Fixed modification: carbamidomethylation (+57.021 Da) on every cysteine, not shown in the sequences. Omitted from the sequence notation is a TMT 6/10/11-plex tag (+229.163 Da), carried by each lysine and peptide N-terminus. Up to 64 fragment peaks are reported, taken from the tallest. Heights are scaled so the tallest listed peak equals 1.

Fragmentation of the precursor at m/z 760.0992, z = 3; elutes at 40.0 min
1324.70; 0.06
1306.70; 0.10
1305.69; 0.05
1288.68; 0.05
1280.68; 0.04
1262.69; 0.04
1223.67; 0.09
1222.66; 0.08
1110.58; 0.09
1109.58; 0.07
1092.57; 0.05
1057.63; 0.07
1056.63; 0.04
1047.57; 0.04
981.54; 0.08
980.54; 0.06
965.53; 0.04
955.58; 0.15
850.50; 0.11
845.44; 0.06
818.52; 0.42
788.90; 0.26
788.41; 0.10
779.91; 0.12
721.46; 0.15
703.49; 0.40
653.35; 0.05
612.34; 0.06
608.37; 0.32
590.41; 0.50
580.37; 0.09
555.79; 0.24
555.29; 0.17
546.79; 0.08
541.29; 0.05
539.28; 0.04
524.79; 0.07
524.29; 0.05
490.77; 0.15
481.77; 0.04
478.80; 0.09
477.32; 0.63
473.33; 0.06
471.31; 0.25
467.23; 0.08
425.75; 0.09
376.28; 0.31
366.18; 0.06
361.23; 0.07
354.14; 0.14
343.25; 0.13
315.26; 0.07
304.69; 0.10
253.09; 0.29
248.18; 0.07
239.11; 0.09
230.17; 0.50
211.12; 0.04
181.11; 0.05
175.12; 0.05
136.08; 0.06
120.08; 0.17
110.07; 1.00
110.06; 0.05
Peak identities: -
Candidate: no peptide assigned
Neutral mass: 2277.276 Da

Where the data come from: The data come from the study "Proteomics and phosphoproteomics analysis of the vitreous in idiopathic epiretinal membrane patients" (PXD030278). The sample comes from Homo sapiens. Recorded for this sample: material: vitreous humor. Digested with trypsin. Note that the data were acquired on Orbitrap Exploris 480 with HCD fragmentation.